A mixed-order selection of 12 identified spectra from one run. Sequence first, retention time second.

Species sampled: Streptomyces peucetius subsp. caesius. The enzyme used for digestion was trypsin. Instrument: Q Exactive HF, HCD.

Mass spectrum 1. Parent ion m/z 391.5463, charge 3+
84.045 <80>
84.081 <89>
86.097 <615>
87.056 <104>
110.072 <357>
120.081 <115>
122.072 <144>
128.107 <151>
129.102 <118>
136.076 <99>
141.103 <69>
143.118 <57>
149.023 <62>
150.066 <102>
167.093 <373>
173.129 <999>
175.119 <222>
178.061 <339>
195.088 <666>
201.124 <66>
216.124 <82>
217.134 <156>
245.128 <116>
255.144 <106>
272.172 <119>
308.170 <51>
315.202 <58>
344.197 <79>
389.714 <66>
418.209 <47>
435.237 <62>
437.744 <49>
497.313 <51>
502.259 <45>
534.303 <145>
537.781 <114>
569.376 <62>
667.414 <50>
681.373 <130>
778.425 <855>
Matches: {"SIGHPFVYPR": "secure"}
Peak annotations: {"a2": 173.13, "y6": 778.43, "int GH": 195.09, "immonium L/I": 86.10, "int GH-CO": 167.09, "immonium H": 110.07, "y1": 175.12, "int PF-CO": 217.13, "y4": 534.30, "y5": 681.37, "y2": 272.17, "int PF": 245.13, "immonium F": 120.08, "y2-NH3": 255.14, "immonium Y": 136.08, "int PFV": 344.20, "y6^2": 389.71, "b2": 201.12, "y3": 435.24, "int IGH": 308.17, "y3-NH3": 418.21}
Eluted at 34.3 min

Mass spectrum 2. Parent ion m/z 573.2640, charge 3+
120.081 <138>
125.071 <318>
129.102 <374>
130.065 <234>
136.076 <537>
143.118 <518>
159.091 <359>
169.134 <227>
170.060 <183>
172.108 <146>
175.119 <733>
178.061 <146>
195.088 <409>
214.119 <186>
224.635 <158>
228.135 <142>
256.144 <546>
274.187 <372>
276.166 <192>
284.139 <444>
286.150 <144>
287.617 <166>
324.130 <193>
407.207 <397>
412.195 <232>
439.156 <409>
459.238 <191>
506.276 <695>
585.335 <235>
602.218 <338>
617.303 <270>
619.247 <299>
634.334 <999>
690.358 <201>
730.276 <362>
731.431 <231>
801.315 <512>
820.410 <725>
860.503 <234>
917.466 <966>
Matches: {"GHEDYQAPWQVMTR": "secure"}
Peak annotations: {"y5": 634.33, "y7": 917.47, "y1": 175.12, "y6": 820.41, "y4": 506.28, "int PW-CO": 256.14, "immonium Y": 136.08, "b7": 801.32, "int PW": 284.14, "b2": 195.09, "b4": 439.16, "y3": 407.21, "b6": 730.28, "immonium W": 159.09, "b5": 602.22, "y5-NH3": 617.30, "int PWQ": 412.20, "b3": 324.13, "y2": 276.17, "y7^2": 459.24, "int QV": 228.14}
Eluted at 44.2 min

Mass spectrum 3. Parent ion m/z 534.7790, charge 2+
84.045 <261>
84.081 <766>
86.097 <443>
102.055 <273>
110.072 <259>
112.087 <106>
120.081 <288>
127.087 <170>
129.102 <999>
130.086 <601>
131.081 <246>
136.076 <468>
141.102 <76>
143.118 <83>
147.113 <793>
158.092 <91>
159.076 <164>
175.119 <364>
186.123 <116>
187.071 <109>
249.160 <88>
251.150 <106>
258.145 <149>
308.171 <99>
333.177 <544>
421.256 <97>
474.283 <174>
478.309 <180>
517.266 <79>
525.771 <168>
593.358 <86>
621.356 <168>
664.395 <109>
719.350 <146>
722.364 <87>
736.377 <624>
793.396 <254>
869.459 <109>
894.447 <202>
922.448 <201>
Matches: {"RVFAFDGEK": "secure"}
Peak annotations: {"y1-H2O": 129.10, "y1": 147.11, "immonium K-NH3": 84.08, "b6": 736.38, "y1-NH3": 130.09, "y3": 333.18, "immonium F": 120.08, "immonium E": 102.06, "immonium E-H2O": 84.05, "b7": 793.40, "y8-H2O": 894.45, "b8": 922.45, "b4": 474.28, "b5": 621.36, "precursor-H2O^2": 525.77, "int GE-CO": 159.08, "y2-H2O": 258.15, "b6-NH3": 719.35, "int GE": 187.07, "immonium R-NH3": 112.09, "a5": 593.36}
Eluted at 31.7 min

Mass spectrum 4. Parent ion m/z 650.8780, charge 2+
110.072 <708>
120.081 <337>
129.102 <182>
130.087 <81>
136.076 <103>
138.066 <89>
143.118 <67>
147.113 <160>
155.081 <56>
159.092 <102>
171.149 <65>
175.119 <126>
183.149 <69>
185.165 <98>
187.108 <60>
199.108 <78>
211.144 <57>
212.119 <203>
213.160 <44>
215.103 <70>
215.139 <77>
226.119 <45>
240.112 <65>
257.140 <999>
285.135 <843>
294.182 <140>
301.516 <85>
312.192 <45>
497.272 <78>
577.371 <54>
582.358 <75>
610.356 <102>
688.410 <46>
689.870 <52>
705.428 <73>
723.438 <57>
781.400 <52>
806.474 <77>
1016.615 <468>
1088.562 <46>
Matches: {"HFPLTQGILFK": "secure"}
Peak annotations: {"a2": 257.14, "b2": 285.14, "immonium H": 110.07, "y9": 1016.62, "immonium F": 120.08, "y1-H2O": 129.10, "y1": 147.11, "y2": 294.18, "int PLTQGI": 610.36, "y1-NH3": 130.09, "int PLTQG": 497.27, "y7": 806.47, "int LT": 215.14, "y6": 705.43, "int PL-CO": 183.15, "int PL": 211.14, "y5": 577.37, "b7": 781.40, "y6-NH3": 688.41, "int PLT": 312.19}
Eluted at 52.4 min

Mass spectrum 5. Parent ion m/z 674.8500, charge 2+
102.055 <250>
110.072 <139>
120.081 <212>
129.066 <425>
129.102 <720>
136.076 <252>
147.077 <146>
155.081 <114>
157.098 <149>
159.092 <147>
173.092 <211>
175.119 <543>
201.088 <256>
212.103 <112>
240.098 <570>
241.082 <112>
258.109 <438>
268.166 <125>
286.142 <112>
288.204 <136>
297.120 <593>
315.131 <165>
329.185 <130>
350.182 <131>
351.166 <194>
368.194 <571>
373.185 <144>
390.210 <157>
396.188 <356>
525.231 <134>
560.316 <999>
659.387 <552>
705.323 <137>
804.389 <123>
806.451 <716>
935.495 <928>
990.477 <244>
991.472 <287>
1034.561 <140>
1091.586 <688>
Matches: {"EQGVEFVGINTR": "secure"}
Peak annotations: {"y5": 560.32, "y8": 935.50, "int GV-CO": 129.10, "y7": 806.45, "y10": 1091.59, "b3-H2O": 297.12, "b2-H2O": 240.10, "y6": 659.39, "y1": 175.12, "b2": 258.11, "b4-H2O": 396.19, "a1": 102.06, "immonium F": 120.08, "b3": 315.13, "y3": 390.21, "int GV": 157.10, "y3-NH3": 373.19, "y9": 1034.56, "b5-H2O": 525.23, "int INT": 329.19, "b2-NH3": 241.08, "int GVE": 286.14}
Eluted at 41.6 min

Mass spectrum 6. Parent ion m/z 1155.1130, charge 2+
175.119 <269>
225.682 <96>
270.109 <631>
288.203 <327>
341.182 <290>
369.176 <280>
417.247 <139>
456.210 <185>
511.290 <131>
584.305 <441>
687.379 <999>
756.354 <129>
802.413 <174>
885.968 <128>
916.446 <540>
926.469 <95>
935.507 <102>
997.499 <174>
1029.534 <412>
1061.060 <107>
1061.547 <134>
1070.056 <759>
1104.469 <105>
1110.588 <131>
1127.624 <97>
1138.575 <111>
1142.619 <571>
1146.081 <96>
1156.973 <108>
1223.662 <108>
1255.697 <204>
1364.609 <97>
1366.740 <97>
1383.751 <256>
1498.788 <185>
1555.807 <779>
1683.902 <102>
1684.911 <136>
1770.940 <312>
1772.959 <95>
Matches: {"GLPGDVSKGDQILINDGNVELR": "secure"}
Peak annotations: {"y6": 687.38, "y14": 1555.81, "y20^2": 1070.06, "int PGD": 270.11, "y10": 1142.62, "y8": 916.45, "b12^2": 584.31, "y9": 1029.53, "y2": 288.20, "y16": 1770.94, "int PGDV": 369.18, "y1": 175.12, "y12": 1383.75, "y11": 1255.70, "y13": 1498.79, "int PGDVS": 456.21, "y7": 802.41, "y3": 417.25, "y15 M+1": 1684.91, "y20-NH3^2": 1061.55, "y16^2": 885.97, "y20-H2O^2": 1061.06, "y15": 1683.90, "y17^2": 935.51, "y12-NH3": 1366.74}
Eluted at 48.9 min

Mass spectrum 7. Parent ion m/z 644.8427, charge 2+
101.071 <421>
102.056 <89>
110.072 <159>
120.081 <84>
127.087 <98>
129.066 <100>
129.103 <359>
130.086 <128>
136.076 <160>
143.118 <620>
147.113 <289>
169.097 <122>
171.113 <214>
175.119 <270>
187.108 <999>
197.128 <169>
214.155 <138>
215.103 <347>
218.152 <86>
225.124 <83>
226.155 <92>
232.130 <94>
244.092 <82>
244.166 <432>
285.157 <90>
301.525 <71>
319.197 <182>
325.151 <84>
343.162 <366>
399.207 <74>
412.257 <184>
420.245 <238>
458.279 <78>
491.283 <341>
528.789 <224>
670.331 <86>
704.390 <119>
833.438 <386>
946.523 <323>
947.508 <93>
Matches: {"DVQIENVATTAK": "secure"}
Peak annotations: {"a2": 187.11, "int VA-CO": 143.12, "immonium Q": 101.07, "y8": 833.44, "b3": 343.16, "y1-H2O": 129.10, "b2": 215.10, "y5": 491.28, "y9": 946.52, "y1": 147.11, "y4": 420.25, "y10-H2O^2": 528.79, "int VA": 171.11, "y3": 319.20, "y1-NH3": 130.09, "y7": 704.39, "int NVA": 285.16, "immonium E": 102.06, "y2": 218.15, "b3-H2O": 325.15, "int EN": 244.09}
Eluted at 32.7 min

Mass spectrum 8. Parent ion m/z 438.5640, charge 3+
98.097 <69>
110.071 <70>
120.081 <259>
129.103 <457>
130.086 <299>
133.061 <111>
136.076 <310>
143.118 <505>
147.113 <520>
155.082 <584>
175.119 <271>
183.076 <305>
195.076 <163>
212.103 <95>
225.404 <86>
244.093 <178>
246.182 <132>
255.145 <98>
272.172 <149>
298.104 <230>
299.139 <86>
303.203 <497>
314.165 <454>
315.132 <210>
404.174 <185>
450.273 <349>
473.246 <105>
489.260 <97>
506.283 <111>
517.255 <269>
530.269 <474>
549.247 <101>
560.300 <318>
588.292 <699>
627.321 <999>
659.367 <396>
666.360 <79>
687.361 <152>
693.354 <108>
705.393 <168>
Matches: {"RSC[Carbamidomethyl]LAVPGSNPR": "secure"}
Peak annotations: {"y6": 627.32, "b5": 588.29, "y5": 530.27, "y6^2": 314.17, "a6": 659.37, "a5": 560.30, "y1": 175.12, "b4": 517.26, "b3": 404.17, "b6": 687.36, "y2": 272.17, "y4": 473.25, "y2-NH3": 255.15, "a4": 489.26}
Eluted at 24.9 min

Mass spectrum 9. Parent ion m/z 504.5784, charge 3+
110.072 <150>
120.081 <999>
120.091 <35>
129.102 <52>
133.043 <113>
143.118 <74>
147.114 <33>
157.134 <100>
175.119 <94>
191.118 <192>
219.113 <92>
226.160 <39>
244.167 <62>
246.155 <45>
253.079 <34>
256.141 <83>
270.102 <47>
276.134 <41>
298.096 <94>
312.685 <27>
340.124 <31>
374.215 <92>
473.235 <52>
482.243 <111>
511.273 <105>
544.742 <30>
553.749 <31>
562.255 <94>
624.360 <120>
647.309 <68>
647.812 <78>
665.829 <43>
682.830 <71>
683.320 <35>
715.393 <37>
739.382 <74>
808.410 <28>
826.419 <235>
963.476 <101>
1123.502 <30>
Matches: {"FAGIC[Carbamidomethyl]HSDIHQAR": "secure"}
Peak annotations: {"immonium F": 120.08, "y7": 826.42, "a2": 191.12, "immonium H": 110.07, "y5": 624.36, "immonium C(cam)": 133.04, "y8^2": 482.24, "y4": 511.27, "y8": 963.48, "y1": 175.12, "int C[Carbamidomethyl]H": 298.10, "y9^2": 562.26, "b2": 219.11, "y3": 374.22, "y4^2": 256.14, "y11^2 M+1": 647.81, "y6": 739.38, "y12^2": 682.83, "y11^2": 647.31, "y8-H2O^2": 473.24, "int C[Carbamidomethyl]H-CO": 270.10, "y2": 246.16, "b3": 276.13, "y9-NH3^2": 553.75, "int HSD": 340.12, "y9": 1123.50, "y7-H2O": 808.41, "y5^2": 312.69}
Eluted at 24.3 min

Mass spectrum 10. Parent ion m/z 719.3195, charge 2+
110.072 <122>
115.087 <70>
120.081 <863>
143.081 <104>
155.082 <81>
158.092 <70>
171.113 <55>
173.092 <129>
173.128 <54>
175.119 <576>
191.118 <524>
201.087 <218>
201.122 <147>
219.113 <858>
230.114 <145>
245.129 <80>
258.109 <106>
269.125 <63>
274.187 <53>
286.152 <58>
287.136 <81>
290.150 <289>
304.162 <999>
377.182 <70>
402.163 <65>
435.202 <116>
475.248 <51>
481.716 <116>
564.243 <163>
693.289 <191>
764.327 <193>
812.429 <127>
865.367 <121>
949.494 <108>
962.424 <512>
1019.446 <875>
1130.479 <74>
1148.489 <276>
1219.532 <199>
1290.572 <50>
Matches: {"FAAEGPTAEEMER": "secure"}
Peak annotations: {"y2": 304.16, "y9": 1019.45, "immonium F": 120.08, "b2": 219.11, "y1": 175.12, "a2": 191.12, "y8": 962.42, "b3": 290.15, "y10": 1148.49, "int AE": 201.09, "y11": 1219.53, "y6": 764.33, "y5": 693.29, "y4": 564.24, "int TA": 173.09, "y7": 865.37, "y8^2": 481.72, "y3": 435.20, "int AEG": 258.11, "int AA": 143.08, "int GP": 155.08, "y2-NH3": 287.14, "y10-H2O": 1130.48, "int AA-CO": 115.09, "y1-NH3": 158.09, "y2-H2O": 286.15, "y12": 1290.57}
Eluted at 31.5 min

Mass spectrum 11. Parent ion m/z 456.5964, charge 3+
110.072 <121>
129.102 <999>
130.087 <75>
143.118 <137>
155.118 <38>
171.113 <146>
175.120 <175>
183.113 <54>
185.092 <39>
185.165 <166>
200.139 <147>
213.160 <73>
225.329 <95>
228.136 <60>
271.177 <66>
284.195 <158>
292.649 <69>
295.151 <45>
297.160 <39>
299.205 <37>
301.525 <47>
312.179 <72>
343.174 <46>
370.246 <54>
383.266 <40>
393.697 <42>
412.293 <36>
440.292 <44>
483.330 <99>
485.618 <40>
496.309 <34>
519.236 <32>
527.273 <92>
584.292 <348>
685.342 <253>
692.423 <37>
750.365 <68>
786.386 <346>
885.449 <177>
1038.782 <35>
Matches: {"AKAVIVTTGSQHR": "secure"}
Peak annotations: {"y5": 584.29, "y7": 786.39, "y6": 685.34, "y8": 885.45, "y1": 175.12, "int VI-CO": 185.17, "int AVI": 284.20, "b2": 200.14, "int AV": 171.11, "int AV-CO": 143.12, "immonium H": 110.07, "b5": 483.33, "y4": 527.27, "int VI": 213.16, "y2": 312.18, "y5^2": 292.65, "b3": 271.18, "b2-NH3": 183.11, "b4": 370.25, "y6^2": 343.17, "y2-NH3": 295.15, "y7^2": 393.70, "int AVIV": 383.27, "int KAVI": 412.29}
Eluted at 18.8 min

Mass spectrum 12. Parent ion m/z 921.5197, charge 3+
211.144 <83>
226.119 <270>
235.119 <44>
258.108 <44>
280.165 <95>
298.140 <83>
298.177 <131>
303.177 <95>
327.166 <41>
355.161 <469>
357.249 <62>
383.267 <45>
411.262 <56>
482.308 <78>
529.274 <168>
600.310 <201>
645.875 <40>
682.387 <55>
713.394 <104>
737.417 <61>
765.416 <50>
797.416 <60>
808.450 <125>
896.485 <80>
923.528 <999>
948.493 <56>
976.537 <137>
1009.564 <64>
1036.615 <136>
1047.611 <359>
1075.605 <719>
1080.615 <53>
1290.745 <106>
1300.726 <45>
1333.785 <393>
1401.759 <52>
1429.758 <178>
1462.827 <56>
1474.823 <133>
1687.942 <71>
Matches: {"RPWPTVAPAVPQEPSLLPLIAPEQR": "secure"}
Peak annotations: {"y8": 923.53, "b10": 1075.61, "int PQE": 355.16, "y12": 1333.79, "a10": 1047.61, "int PQ": 226.12, "y5": 600.31, "b13": 1429.76, "y4": 529.27, "b9": 976.54, "y9": 1036.62, "int PTV": 298.18, "b7": 808.45, "y6": 713.39, "int PTV-H2O": 280.17, "y2": 303.18, "int LP": 211.14, "int APE": 298.14, "y15": 1687.94, "b6": 737.42, "y13": 1462.83, "int PSLL": 411.26, "a13": 1401.76, "b12": 1300.73, "int QE": 258.11}
Eluted at 64.6 min